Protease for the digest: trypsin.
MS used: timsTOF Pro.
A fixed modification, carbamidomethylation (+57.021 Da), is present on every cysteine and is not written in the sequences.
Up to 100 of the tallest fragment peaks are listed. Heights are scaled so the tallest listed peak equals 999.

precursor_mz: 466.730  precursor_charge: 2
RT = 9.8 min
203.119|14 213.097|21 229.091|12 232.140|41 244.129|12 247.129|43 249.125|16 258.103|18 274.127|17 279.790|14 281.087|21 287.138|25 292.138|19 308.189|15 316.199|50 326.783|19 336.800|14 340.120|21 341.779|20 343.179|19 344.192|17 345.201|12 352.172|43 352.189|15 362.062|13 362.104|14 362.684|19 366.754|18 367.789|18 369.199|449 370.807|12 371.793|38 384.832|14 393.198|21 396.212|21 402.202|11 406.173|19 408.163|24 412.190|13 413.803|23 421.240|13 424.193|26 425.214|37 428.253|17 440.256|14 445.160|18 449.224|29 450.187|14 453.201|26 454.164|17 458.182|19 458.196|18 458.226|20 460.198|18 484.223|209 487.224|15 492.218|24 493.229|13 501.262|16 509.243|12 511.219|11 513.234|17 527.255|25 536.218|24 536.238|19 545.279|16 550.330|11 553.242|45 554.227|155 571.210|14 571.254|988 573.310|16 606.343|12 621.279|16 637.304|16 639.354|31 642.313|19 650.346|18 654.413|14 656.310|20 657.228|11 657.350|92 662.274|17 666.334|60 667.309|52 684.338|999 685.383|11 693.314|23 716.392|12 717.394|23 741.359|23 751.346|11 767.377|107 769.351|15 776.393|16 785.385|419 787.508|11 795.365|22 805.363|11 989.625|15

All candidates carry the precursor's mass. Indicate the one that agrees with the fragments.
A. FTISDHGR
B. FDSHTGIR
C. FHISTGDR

Candidate A: FTISDHGR. Matched ions (b and y): 8 for A, 2 for B and 2 for C.

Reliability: secure
Peak annotations: y2 = 232.140; b2 = 249.125; b3-H2O = 344.192; y3-NH3 = 352.172; y3 = 369.199; y7++ = 393.198; precursor-NH3++ = 458.226; y4 = 484.223; y5-H2O = 553.242; y5-NH3 = 554.227; y5 = 571.254; y6-H2O = 666.334; y6-NH3 = 667.309; y6 = 684.338; y7-H2O = 767.377; y7 = 785.385